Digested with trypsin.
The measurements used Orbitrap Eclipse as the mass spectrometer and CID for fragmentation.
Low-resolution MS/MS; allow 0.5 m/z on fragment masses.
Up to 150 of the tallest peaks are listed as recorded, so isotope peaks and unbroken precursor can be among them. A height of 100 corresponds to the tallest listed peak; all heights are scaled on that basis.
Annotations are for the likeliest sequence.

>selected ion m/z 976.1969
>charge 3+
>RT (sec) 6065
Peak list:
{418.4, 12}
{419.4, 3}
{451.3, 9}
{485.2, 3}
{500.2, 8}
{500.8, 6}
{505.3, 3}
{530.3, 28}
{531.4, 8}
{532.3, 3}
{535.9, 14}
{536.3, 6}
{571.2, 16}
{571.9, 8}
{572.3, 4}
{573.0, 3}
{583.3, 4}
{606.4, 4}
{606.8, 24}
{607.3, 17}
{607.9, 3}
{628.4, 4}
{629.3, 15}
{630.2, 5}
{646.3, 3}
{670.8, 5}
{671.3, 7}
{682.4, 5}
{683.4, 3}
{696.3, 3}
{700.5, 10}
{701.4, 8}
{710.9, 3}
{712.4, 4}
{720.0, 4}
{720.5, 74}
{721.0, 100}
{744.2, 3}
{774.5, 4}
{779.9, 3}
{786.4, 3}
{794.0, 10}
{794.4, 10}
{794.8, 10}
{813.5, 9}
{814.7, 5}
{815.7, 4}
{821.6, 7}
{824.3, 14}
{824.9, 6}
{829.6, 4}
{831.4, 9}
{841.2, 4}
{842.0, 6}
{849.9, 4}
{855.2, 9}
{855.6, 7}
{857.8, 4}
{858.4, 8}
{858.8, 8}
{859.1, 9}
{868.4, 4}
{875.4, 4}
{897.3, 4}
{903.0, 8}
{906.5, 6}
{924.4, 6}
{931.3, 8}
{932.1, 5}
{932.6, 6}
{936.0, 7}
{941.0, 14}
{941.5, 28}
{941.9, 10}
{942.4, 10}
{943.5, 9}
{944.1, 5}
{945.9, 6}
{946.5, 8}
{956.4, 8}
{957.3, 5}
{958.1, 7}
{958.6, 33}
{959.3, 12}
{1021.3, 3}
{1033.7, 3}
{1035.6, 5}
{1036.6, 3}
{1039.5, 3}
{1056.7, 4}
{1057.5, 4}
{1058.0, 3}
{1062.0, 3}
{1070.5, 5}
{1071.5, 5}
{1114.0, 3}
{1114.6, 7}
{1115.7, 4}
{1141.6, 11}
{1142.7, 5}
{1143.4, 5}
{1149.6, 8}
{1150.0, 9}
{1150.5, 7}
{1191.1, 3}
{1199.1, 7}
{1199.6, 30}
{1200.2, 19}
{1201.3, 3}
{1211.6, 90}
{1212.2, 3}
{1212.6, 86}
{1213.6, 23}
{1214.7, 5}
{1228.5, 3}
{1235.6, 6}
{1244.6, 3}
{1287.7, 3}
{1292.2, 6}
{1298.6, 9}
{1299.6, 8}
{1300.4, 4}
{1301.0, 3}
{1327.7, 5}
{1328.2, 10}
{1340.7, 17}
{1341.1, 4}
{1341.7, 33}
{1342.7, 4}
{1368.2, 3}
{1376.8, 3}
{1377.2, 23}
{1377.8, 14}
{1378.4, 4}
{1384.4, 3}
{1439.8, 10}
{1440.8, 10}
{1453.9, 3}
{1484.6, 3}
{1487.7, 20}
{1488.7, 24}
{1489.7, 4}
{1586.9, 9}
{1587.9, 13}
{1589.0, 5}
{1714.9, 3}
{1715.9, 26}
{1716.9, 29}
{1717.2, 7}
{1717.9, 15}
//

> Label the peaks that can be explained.
418.4  b1
419.4  b1+i
530.3  y5
531.4  y5+i
606.4  y12^2
628.4  b3
629.3  y6
630.2  y6+i
682.4  y7-H2O
700.5  y7
720.5  b11^2
794.0  y15^2 or b12^2
813.5  y8
814.7  y8+i
1039.5  y10-H2O
1114.6  y11
1115.7  y11+i
1141.6  b8
1142.7  b8+i
1150.0  y22^2 or b19^2
1199.6  b20^2
1211.6  y12
1340.7  y13 or b10
1439.8  b11
1440.8  b11+i
1487.7  y14
1586.9  b12
1714.9  y16
1715.9  b13
1716.9  b13+i

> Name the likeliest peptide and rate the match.
[+304.2071]-LPLWQGAAAQVFEPGDELAVGQAVR
Estimated probability: 0.99

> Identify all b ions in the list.
b1, b3, b8, b11, b12, b13 and b20.

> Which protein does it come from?
Xylulose kinase (KY5_2521, A0A291Q752), residues 435 to 459.

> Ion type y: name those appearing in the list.
y5, y6, y7, y8, y11, y12, y14 and y16.

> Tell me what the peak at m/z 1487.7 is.
That's y14 at m/z 1487.7, in other words the last 14 residues (FEPGDELAVGQAVR), charge 1+.